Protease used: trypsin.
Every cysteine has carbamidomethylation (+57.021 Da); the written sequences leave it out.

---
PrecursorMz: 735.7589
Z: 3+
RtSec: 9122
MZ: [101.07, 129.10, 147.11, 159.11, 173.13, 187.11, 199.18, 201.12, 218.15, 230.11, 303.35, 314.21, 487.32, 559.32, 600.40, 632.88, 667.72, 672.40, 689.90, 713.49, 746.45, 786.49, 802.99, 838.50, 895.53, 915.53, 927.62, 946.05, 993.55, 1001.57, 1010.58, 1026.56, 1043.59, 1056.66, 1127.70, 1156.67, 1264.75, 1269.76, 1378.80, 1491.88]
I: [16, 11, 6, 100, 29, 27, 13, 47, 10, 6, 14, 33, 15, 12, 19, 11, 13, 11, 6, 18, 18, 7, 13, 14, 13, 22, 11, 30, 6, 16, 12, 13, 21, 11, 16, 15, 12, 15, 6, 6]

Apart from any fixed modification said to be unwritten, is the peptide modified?
No, none to report.

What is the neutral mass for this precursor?
It is 2204.255 Da, since (m/z − 1.00728) × 3 gives that value.

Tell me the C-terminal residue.
Lysine, i.e. K.

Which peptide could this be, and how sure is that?
SVQTNAIINHAETIILGGLIK
Conf.: 0.99
Other candidates: n/a

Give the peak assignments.
- 101.07: immonium Q
- 129.10: y1-18
- 147.11: y1
- 159.11: a2
- 187.11: b2
- 230.11: internal QT
- 487.32: y5
- 600.40: y6
- 632.88: y12^2+
- 689.90: y13^2+
- 713.49: y7
- 746.45: y14^2+
- 802.99: y15^2+
- 838.50: y16^2+
- 895.53: y17^2+
- 927.62: y9
- 946.05: y18^2+
- 1001.57: y19-17^2+
- 1056.66: y10
- 1127.70: y11
- 1264.75: y12
- 1378.80: y13
- 1491.88: y14

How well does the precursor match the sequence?
Calculated m/z 735.7582 implies an error of +0.9 ppm.

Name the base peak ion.
That peak, m/z 159.11, is a2: the first 2 residues (SV), charge 1+, minus CO.

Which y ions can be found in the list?
y1, y5, y6, y7, y9, y10, y11, y12, y13, y14, y15, y16, y17 and y18.

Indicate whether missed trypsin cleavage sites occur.
No missed cleavages.